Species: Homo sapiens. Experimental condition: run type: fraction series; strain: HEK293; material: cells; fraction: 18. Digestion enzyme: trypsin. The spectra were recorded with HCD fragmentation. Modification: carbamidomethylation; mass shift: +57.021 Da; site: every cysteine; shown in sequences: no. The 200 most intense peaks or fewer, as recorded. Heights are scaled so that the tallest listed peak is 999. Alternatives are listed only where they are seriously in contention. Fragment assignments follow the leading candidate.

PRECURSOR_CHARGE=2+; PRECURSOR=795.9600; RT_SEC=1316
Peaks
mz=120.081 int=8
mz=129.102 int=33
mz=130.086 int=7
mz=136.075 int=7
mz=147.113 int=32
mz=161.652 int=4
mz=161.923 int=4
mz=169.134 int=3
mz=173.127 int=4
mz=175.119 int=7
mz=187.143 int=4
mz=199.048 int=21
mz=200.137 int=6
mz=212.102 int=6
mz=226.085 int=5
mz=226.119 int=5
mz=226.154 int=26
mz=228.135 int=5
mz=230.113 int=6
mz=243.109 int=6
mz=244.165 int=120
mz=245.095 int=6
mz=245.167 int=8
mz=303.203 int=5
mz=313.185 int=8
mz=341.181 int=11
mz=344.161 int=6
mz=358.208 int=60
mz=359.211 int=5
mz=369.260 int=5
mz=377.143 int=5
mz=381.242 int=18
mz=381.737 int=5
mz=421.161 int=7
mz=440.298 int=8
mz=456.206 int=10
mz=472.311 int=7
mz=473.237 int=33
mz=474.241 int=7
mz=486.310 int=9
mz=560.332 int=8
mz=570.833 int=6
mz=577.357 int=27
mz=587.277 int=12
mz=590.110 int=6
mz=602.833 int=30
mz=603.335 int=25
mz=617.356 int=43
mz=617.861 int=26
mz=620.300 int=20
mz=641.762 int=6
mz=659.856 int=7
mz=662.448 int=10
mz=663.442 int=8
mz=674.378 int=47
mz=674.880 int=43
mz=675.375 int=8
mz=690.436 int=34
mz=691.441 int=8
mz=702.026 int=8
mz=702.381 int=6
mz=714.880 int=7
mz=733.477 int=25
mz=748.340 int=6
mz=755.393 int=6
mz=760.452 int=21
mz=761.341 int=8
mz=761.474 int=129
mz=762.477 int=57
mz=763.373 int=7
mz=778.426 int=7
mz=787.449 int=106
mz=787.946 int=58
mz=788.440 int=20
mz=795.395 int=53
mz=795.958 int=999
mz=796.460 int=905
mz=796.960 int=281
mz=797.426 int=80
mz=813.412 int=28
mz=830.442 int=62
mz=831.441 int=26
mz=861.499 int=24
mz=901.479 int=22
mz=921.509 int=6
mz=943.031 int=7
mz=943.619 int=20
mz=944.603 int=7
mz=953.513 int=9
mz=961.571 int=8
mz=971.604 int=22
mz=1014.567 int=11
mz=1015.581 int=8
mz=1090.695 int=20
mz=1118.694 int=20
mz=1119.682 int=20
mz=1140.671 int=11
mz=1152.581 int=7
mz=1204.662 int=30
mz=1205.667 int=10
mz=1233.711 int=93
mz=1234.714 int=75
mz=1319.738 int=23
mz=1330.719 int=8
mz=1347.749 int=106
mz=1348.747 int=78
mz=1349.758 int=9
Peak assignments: [(147.113, "y1 +K"), (244.165, "y2 +P"), (358.208, "y3 +N"), (473.237, "y4 +D"), (620.300, "y5 +F"), (830.442, "y7 +PL"), (901.479, "y8 +A"), (1014.567, "y9 +L"), (369.260, "b3 +RVL"), (440.298, "b4 +A"), (577.357, "b5 +H"), (690.436, "b6 +L"), (761.474, "b7 +A"), (381.242, "b7^2"), (971.604, "b9 +PL"), (486.310, "b9^2"), (1118.694, "b10 +F"), (1233.711, "b11 +D"), (617.356, "b11^2"), (1347.749, "b12 +N"), (674.378, "b12^2"), (129.102, "y1-H2O"), (130.086, "y1-NH3"), (226.154, "y2-H2O"), (341.181, "y3-NH3"), (456.206, "y4-NH3"), (813.412, "y7-NH3"), (1204.662, "y11-H2O"), (602.833, "y11-H2O^2"), (659.856, "y12-NH3^2"), (560.332, "b5-NH3"), (1330.719, "b12-NH3"), (662.448, "a6"), (733.477, "a7"), (943.619, "a9"), (787.449, "parent-NH3^2"), (795.958, "parent^2"), (212.102, "internal NP"), (377.143, "internal FDN"), (587.277, "internal PLFDN"), (120.081, "immonium F"), (245.167, "y2 isotope"), (359.211, "y3 isotope"), (474.241, "y4 isotope"), (603.335, "y11-H2O^2 isotope"), (617.861, "b11^2 isotope"), (674.880, "b12^2 isotope"), (675.375, "b12^2 2nd isotope"), (691.441, "b6 isotope"), (762.477, "b7 isotope"), (787.946, "parent-NH3^2 isotope"), (788.440, "parent-NH3^2 2nd isotope"), (796.460, "parent^2 isotope"), (796.960, "parent^2 2nd isotope"), (831.441, "y7 isotope"), (1205.667, "y11-H2O isotope"), (1234.714, "b11 isotope"), (1348.747, "b12 isotope"), (1349.758, "b12 2nd isotope")]
Putative peptide: RVLAHLAPLFDNPK
How sure: confident
Chemical formula: C74H119N21O18; Monoisotopic mass: 1589.9042 Da; Explained intensity: 88%; Cleavages seen: 10 of 13; Source protein: Integrator complex subunit 3 (INTS3, Q68E01); Residues: 468-481; Observed mass: 1589.905 Da